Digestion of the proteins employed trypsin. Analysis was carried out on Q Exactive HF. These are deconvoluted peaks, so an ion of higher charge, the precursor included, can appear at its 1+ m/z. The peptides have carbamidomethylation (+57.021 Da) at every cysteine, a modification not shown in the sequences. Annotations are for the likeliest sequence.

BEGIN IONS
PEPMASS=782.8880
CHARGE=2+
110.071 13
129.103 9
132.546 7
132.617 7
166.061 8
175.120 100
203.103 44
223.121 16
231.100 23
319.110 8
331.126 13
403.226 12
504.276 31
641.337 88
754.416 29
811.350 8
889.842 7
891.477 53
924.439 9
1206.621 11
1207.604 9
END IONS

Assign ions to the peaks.
110.07  Imm-H
175.12  y1
203.10  a2
231.10  b2
331.13  int QSD
403.23  y3
504.28  y4
641.34  y5
754.42  y6
811.35  b7
891.48  y7
924.44  b8
1206.62  y10

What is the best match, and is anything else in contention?
TEQSDIHIHTLDR [very strong, 99%]

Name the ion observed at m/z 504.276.
For m/z 504.276, the assignment is y4: the last 4 residues (TLDR), charge 1+.

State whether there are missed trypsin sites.
It has none.

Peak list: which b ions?
b2, b7 and b8.